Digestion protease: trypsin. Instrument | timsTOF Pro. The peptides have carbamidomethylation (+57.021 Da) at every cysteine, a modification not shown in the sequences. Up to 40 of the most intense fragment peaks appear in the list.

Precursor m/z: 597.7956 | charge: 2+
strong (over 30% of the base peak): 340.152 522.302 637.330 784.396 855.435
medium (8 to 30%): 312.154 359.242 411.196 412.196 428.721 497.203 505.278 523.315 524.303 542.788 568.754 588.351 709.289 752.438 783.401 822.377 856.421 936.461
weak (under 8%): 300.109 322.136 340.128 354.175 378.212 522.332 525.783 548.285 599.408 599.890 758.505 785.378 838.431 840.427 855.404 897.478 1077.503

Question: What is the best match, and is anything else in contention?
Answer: [Gln->pyro-Glu]-QEVAFDYALR
Conf.: secure, 99%

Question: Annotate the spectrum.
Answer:
359.242 y3
522.302 y4
637.330 y5
784.396 y6
855.435 y7
340.152 b3
505.278 y4-NH3
322.136 b3-H2O
312.154 a3
497.203 internal-AFDY

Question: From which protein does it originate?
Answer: Alpha-mannosidase (XAT740_LOCUS2479, A0A813RXB4, Adineta ricciae), residues 426 to 435.

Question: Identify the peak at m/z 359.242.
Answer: At m/z 359.242: y3, corresponding to the last 3 residues (ALR), charge 1+.

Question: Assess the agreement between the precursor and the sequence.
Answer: The computed m/z is 597.7931; the error is therefore +4.1 ppm.